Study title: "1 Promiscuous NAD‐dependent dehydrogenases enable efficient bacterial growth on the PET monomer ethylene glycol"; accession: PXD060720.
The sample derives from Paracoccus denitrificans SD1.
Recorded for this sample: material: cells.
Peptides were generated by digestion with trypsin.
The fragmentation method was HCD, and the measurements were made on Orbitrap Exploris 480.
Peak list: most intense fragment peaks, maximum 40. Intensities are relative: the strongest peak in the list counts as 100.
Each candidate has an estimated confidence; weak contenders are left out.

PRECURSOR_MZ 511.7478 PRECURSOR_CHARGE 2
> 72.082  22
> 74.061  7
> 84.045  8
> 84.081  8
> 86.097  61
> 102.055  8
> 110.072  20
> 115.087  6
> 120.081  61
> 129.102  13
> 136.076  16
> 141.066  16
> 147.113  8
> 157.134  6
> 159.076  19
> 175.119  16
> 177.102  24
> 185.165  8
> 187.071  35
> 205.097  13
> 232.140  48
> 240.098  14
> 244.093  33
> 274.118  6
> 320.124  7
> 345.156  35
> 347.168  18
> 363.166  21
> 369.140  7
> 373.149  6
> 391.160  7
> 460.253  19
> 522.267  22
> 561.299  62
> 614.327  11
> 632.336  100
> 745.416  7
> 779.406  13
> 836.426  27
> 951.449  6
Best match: ADGFATIDGR
Probability correct: 99%
Monoisotopic mass: 1021.4829 Da
Intensity explained: 73%
Organism: Paracoccus denitrificans
Order not fixed by the main ion series: none
Matched peaks: y6 = 632.34; y5 = 561.30; imm(L/I) = 86.10; imm(F) = 120.08; y2 = 232.14; b2 = 187.07; b3 = 244.09; y8 = 836.43; GF-CO internal = 177.10; a4 = 363.17; y4 = 460.25; a2 = 159.08; y3 = 347.17; y1 = 175.12; GF internal = 205.10; y7 = 779.41; y6-H2O = 614.33; DGF internal = 320.12; imm(T) = 74.06; b4 = 391.16; y9 = 951.45; b4-H2O = 373.15